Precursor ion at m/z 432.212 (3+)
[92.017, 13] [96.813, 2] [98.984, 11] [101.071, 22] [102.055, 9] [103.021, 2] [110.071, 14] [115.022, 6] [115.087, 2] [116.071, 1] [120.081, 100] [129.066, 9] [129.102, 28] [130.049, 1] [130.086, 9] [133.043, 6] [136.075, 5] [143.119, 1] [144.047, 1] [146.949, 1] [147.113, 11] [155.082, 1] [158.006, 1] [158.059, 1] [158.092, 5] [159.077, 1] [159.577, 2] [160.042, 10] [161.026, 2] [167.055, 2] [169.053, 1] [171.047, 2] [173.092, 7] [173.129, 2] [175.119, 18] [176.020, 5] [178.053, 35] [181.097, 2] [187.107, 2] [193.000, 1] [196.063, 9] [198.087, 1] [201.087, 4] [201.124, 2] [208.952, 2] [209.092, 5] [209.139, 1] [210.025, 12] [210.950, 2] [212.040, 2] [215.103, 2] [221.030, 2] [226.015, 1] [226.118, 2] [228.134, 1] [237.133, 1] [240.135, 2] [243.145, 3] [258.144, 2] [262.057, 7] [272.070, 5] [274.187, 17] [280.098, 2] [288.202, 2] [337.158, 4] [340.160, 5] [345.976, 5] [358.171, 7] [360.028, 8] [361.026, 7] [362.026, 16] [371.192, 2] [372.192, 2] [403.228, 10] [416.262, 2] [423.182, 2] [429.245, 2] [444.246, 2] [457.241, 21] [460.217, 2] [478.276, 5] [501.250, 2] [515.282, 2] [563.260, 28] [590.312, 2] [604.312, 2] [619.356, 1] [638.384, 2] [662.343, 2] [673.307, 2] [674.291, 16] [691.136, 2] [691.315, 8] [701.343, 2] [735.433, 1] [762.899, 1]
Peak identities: {"y1": 175.119, "y2": 274.187, "y3": 403.228, "y4": 563.260, "y5": 691.315, "b2": 243.145, "b3": 358.171, "b4": 457.241, "b5": 604.312, "y1-NH3": 158.092, "y5-H2O": 673.307, "y5-NH3": 674.291, "y5-H2O++": 337.158, "b2-NH3": 226.118, "b3-H2O": 340.160, "a4": 429.245, "imm Q": 101.071, "imm E": 102.055, "imm F": 120.081, "imm C(cam)": 133.043}
Match: NKDVFQC[Carbamidomethyl]EVR (prob. 0.99)
Elemental formula: C54H87N17O18S
Monoisotopic mass: 1293.6136 Da
Share of listed intensity explained: 46%
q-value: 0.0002
Protein match: Glia-derived nexin (SERPINE2, P07093)
Order taken from the database: N1-K2

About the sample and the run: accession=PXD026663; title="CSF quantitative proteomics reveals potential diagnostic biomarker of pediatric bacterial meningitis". Species sampled: Homo sapiens. Sample details: material: cerebrospinal fluid. The peptides result from digestion with trypsin. Data acquired on Q Exactive. Fragment peaks have been charge-reduced to 1+ wherever their charge could be determined.